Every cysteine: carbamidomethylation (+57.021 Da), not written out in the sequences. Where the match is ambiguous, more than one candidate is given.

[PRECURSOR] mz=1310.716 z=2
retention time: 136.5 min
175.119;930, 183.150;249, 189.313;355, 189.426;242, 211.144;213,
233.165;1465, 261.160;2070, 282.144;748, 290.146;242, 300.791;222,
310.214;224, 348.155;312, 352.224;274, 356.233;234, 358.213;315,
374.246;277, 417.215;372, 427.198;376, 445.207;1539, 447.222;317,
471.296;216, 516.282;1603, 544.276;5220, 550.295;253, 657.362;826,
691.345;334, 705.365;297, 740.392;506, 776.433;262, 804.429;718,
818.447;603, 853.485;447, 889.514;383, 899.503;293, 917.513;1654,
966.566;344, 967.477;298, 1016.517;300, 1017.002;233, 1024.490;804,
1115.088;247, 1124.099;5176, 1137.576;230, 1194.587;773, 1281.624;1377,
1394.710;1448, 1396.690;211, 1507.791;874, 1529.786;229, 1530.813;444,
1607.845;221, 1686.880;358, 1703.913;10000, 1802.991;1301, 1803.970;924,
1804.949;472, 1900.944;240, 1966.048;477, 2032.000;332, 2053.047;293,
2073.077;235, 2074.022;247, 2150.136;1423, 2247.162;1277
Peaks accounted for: y1 175.119, y2 290.146, y4 550.295, y8 967.477, y9 1024.490, y10 1137.576, y11 1194.587, y12 1281.624, y13 1394.710, y14 1507.791, y16 1703.913, y17 1802.991, y18 1966.048, y20 2150.136, y21 2247.162, y21++ 1124.099, b2 261.160, b3 374.246, b4 471.296, b7 818.447, b8 917.513, y16-NH3 1686.880, y21-H2O++ 1115.088, b3-H2O 356.233, b8-H2O 899.503, a2 233.165, a8 889.514, internal LP-CO 183.150, internal LP 211.144, internal PPS 282.144, internal PVI 310.214, internal PSY 348.155, internal PPSY 445.207, internal PSYV 447.222, internal PPSYV 544.276
Call: FILPPSYVPVILSGLGGQMTFIDR (confident, 99%)
Elemental formula: C124H194N28O32S
Theoretical neutral mass: 2619.4135 Da
Bonds covered: 16 of 23
Stretches of unproven order: F1-I2, P5-S6, P9-V10, G17-T20, F21-I22

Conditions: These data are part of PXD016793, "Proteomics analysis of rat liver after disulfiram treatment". Taxon: Rattus norvegicus. Experimental condition: strain: Sprague-Dawley; material: liver; treatment: disulfiram; dose: 100 mg/kg body weight; medium: standard diet; time: 12 weeks. Proteins were digested with trypsin. Fragmentation was carried out by HCD, with Q Exactive as the instrument.